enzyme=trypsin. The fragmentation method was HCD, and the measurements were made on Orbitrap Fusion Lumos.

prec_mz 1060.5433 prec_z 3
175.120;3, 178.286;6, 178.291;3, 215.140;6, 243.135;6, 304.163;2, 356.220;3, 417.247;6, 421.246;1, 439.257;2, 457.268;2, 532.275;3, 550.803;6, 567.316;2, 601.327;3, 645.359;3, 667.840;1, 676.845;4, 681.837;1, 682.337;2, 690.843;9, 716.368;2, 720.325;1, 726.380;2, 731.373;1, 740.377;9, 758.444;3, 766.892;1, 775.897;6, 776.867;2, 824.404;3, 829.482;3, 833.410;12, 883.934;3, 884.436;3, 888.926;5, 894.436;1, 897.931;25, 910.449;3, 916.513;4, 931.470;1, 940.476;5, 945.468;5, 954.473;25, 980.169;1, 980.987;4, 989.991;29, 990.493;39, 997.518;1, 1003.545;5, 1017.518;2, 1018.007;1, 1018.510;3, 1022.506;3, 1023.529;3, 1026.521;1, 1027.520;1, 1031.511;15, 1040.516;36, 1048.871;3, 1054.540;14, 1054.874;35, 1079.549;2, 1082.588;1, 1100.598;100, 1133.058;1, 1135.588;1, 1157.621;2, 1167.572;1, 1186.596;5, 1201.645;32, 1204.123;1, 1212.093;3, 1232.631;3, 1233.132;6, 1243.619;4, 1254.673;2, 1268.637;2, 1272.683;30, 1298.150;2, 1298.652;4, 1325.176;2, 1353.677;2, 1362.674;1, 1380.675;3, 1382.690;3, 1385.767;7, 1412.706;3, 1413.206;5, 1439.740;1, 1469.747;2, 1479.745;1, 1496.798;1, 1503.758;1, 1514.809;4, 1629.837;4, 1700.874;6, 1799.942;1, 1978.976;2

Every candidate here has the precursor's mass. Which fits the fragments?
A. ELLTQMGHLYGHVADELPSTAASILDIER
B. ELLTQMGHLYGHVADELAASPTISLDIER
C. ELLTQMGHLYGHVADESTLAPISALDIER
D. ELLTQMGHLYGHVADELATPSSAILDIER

Candidate D.

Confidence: very high
Labelled peaks: 1100.598 is y10, 990.493 is b18++ isotope, 1040.516 is b19++, 1054.874 is precursor-NH3+++, 1201.645 is y11, 1272.683 is y12, 989.991 is b18++, 954.473 is b17++, 897.931 is b16++, 1031.511 is b19-H2O++, 1054.540 is precursor-H2O+++, 833.410 is b15++, 740.377 is b13++, 690.843 is b12++, 1385.767 is y13, 1700.874 is y16, 417.247 is y3, 775.897 is b14++, 550.803 is y10++, 243.135 is b2, 1233.132 is y23++ isotope, 215.140 is a2, 1413.206 is y26++ isotope, 945.468 is b17-H2O++, 1003.545 is y9, 1186.596 is b10, 888.926 is b16-H2O++, 1514.809 is y14, 980.987 is b18-H2O++, 1243.619 is b11, 1629.837 is y15, 916.513 is y8, 1298.652 is y24++ isotope, 645.359 is y5, 532.275 is y4, 910.449 is b8, 829.482 is y7, 601.327 is y11++, 758.444 is y6, 824.404 is b15-H2O++, 1232.631 is y23++, 1380.675 is b12, 1023.529 is b9, 175.120 is y1, 1412.706 is y26++, 356.220 is b3, 716.368 is b6, 1298.150 is y24++, 439.257 is b4-H2O, 457.268 is b4, 682.337 is b12-H2O++ isotope, 1353.677 is y25-NH3++, 1254.673 is y12-H2O, 304.163 is y2, 1978.976 is b18, 567.316 is b5-H2O, 1479.745 is b13, 681.837 is b12-H2O++, 1135.588 is y21++, 997.518 is y19++, 766.892 is b14-H2O++, 1799.942 is y17, 1362.674 is b12-H2O, 1496.798 is y14-H2O, 731.373 is b13-H2O++, 1167.572 is b22-NH3++, 1204.123 is y22++, 1082.588 is y10-H2O